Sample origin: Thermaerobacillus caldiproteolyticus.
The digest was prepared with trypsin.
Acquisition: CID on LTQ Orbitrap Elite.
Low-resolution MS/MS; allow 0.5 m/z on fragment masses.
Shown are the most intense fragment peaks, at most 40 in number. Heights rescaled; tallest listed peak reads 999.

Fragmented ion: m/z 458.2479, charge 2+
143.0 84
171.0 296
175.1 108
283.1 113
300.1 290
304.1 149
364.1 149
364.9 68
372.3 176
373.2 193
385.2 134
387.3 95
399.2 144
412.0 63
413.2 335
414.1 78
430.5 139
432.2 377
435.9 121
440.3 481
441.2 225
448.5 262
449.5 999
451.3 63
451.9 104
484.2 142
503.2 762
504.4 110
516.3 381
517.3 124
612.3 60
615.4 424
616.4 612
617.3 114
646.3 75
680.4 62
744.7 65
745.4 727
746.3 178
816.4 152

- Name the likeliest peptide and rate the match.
  VAELAQER
Estimated probability: 99%

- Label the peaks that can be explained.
  175.1  y1
304.1  y2
432.2  y3
503.2  y4
616.4  y5
745.4  y6
373.2  y6++
816.4  y7
171.0  b2
300.1  b3
413.2  b4
484.2  b5
612.3  b6
283.1  b3-NH3
143.0  a2
385.2  a4
449.5  precursor-H2O++
504.4  y4 isotope
617.3  y5 isotope
746.3  y6 isotope

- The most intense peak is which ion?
  That's precursor-H2O++ at m/z 449.5, in other words the whole peptide after loss of water.

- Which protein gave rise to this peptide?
  Ribulose-phosphate 3-epimerase (rpe, A0A7V9Z4U6), residues 158 to 165.

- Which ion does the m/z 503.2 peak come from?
  m/z 503.2 is y4: the last 4 residues (AQER), charge 1+.